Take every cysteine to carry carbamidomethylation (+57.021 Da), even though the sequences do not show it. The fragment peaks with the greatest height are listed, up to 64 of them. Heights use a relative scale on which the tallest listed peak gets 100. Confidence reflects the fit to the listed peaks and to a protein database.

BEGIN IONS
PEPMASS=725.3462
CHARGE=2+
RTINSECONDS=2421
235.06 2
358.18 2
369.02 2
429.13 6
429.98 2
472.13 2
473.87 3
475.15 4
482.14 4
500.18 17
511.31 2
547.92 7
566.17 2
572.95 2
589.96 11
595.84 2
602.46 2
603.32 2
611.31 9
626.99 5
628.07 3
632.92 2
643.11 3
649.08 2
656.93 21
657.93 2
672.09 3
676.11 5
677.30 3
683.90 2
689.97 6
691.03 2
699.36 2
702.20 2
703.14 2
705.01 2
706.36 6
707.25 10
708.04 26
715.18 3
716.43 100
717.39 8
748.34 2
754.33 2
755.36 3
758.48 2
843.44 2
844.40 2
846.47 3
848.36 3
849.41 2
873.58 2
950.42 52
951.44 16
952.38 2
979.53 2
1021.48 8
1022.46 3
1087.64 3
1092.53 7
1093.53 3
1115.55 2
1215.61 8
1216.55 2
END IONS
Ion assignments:
  611.31 y5
  950.42 y9
  1021.48 y10
  511.31 y10++
  1092.53 y11
  358.18 b3
  429.13 b4
  500.18 b5
  1115.55 b11
  472.13 a5
  707.25 b7-H2O or y7-H2O
  716.43 precursor-H2O++
  429.98 b4 isotope
  951.44 y9 isotope
  1022.46 y10 isotope
  1093.53 y11 isotope
Top candidate: DIEAAPQGGEFSTK
How sure: 0.90
Modifications: none; Chemical formula: C62H96N16O24; Calculated monoisotopic mass: 1448.6783 Da; Precursor mass error: -0.3 ppm; Matched intensity: 56%; Backbone bonds with an ion: 5 of 13; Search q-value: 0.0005; Neutral mass: 1448.678 Da; Stretches of unproven order: D1-E3, P6-G9, E10-F11, S12-K14

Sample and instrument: The proteins underwent trypsin digestion. Fragmented by CID. Fragment tolerance: 0.5 m/z.